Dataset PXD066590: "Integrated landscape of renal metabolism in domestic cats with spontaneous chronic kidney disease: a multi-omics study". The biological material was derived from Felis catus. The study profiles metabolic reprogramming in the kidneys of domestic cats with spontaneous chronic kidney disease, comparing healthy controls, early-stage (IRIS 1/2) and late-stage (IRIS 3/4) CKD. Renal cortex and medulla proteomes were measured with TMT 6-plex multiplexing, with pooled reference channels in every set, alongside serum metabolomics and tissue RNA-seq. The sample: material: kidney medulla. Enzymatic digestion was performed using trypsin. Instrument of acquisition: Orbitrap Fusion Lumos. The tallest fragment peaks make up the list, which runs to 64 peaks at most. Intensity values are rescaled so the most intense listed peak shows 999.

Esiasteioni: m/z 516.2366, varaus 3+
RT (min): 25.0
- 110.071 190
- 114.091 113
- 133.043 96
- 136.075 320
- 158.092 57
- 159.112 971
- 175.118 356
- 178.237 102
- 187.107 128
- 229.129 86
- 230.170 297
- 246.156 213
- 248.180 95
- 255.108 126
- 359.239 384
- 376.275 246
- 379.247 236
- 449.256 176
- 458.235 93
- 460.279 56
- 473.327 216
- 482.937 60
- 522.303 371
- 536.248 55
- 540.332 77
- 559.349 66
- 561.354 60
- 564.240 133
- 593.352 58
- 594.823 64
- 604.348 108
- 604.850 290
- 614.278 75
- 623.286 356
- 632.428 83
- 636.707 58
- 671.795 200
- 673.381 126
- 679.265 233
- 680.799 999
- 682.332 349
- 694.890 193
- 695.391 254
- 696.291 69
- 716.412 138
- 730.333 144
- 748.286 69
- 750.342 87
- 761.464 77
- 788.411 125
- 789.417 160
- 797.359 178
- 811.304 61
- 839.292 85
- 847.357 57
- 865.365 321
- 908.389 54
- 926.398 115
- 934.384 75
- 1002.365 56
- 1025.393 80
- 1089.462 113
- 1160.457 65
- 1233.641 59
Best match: SVDRYEDC[Carbamidomethyl]YLAR
Conf.: 99%
Modifications: carbamidomethylation on C8; Elemental formula: C65H99N19O23S; Calculated monoisotopic mass: 1545.6882 Da; Bond coverage: 11 of 11; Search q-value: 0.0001; Species: Felis catus
Peaks accounted for: 680.799 y10 2+; 159.112 a2; 359.239 y3; 522.303 y4; 175.118 y1; 623.286 y9 2+; 682.332 y5; 865.365 b7; 136.075 Y immonium; 246.156 y2; 671.795 y10-H2O 2+; 797.359 y6; 730.333 y11 2+; 564.240 int(DRYE); 187.107 b2; 926.398 y7; 1089.462 y8; 133.043 C(cam) immonium; 458.235 b4; 750.342 b6; 229.129 y2-NH3; 1025.393 b8; 614.278 y9-H2O 2+; 158.092 y1-NH3; 847.357 b7-H2O; 908.389 y7-H2O